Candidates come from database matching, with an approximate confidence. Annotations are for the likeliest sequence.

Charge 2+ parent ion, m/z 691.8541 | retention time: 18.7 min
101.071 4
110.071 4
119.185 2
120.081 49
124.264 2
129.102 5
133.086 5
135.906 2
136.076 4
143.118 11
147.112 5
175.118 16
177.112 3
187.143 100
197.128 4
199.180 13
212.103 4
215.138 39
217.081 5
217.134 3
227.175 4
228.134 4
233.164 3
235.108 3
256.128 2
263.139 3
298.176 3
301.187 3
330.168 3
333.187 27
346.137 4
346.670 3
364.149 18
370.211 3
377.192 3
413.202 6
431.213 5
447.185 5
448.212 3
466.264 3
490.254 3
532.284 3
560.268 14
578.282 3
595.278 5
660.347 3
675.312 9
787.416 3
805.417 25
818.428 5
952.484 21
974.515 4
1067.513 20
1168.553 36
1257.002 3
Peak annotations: imm(F) = 120.081, y1 = 175.118, a2 = 187.143, b2-H2O = 197.128, b2 = 215.138, internal-TD = 217.081, b3-H2O = 298.176, y3 = 333.187, internal-TDF-H2O = 346.137, y6(2+) = 346.670, internal-TDF = 364.149, b4-H2O = 413.202, b4 = 431.213, internal-PFDS = 447.185, y4 = 448.212, b5-H2O = 560.268, b5 = 578.282, y5 = 595.278, y6-NH3 = 675.312, y7 = 805.417, y8 = 952.484, y9 = 1067.513, y10 = 1168.553
Top hit: TLTDFIPFDSAR
Est. probability: 99%
Also possible: none
PTMs: none | Chemical formula: C63H95N15O20 | Calculated mass: 1381.6878 Da | Precursor mass error: +4.2 ppm | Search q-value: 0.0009 | Protein: Uncharacterized protein (DDB_G0280471, Q54VB5) | Neutral mass: 1381.694 Da | Stretches of unproven order: T1-L2, S10-A11

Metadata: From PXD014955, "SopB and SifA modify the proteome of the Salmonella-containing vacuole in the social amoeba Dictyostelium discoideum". Species listed for the study: Dictyostelium discoideum and Salmonella enterica subsp. enterica serovar Typhimurium str. 14028S. Sample conditions: fraction: gel slice 2. The protein sample was treated with trypsin for digestion. The peptide ions were fragmented by HCD; the mass spectrometer was Q Exactive.